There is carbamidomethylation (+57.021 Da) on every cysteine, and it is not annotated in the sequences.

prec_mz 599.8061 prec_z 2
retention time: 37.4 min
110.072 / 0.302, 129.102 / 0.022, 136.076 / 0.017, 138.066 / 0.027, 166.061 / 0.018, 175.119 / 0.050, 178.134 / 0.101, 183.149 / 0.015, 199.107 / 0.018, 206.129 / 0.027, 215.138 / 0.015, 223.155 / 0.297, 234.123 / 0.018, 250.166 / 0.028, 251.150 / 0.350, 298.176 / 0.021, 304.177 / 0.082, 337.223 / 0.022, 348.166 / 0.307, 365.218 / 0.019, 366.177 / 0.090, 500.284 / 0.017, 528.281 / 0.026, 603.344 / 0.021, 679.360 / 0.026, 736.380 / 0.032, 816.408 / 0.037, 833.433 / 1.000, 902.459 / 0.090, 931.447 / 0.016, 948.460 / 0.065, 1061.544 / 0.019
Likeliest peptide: HLDPGPIYMR
Confidence: 99%
Modifications: none
Formula: C54H83N15O14S
Explained intensity: 83%
From protein: Leucine-rich repeat-containing protein 42 (LRRC42, Q9Y546)
Position in protein: 10-19
Protein's organism: Homo sapiens
Residues the ladder does not order: P6-M9
Fragment assignments:
ion	m/z
y1	175.119
y5	679.360
y6	736.380
y7	833.433
y8	948.460
y9	1061.544
b2	251.150
b3	366.177
y7-NH3	816.408
b3-H2O	348.166
a2	223.155
int PGPI	365.218
int PGPIY	528.281
Imm-H	110.072
Imm-Y	136.076

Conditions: Sample from Homo sapiens. The method of fragmentation was HCD.